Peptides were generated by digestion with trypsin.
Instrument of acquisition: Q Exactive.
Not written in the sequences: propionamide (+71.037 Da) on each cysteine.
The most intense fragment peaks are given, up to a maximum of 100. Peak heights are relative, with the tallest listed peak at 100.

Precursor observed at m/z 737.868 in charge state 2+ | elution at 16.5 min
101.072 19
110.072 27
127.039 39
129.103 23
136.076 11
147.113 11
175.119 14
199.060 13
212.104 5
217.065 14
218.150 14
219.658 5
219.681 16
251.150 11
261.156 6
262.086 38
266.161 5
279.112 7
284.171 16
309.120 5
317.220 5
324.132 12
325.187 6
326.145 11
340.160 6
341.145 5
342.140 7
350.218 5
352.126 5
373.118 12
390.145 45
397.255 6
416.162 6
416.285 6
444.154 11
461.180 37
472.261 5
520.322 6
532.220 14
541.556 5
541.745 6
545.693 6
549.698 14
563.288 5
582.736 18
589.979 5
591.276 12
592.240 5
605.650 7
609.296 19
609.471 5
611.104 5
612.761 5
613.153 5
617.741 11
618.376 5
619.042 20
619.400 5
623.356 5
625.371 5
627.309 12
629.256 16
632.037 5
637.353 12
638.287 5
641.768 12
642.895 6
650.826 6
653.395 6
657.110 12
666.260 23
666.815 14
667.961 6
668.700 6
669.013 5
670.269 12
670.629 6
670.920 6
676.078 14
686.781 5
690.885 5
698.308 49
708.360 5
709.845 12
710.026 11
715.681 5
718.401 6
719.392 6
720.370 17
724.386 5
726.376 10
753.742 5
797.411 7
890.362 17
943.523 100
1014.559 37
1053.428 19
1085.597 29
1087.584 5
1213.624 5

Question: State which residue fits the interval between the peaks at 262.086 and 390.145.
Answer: Gap 128.059: glutamine (Q), residue mass 128.059.

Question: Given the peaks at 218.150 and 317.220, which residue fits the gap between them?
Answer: The match is valine (V): gap 99.070, residue mass 99.068.

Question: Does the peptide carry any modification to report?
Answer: Yes. On the peptide: oxidation on M1.

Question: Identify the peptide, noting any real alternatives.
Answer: M[Oxidation]NQAAPQNSTVVAK
Assignment confidence: 0.99
Could also be: none

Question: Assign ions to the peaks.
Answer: 943.52 = y9 | 390.15 = b3 | 262.09 = b2 | 461.18 = b4 | 1014.56 = y10 | 1085.60 = y11 | 129.10 = y1-18 | 101.07 = immonium Q | 532.22 = b5 | 218.15 = y2 | 373.12 = b3-17 | 627.31 = internal PQNSTV | 147.11 = y1 | 326.15 = b3-64 | 444.15 = b4-17 | 340.16 = internal PQN | 416.29 = y4 | 317.22 = y3 | 472.26 = y9^2

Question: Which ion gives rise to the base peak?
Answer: For m/z 943.523, the assignment is y9: the last 9 residues (PQNSTVVAK), charge 1+.

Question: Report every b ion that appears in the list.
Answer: b2, b3, b4 and b5.

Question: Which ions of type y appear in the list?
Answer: y1, y2, y3, y4, y9, y10 and y11.

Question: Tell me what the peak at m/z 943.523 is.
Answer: m/z 943.523, ion y9, the last 9 residues (PQNSTVVAK), charge 1+.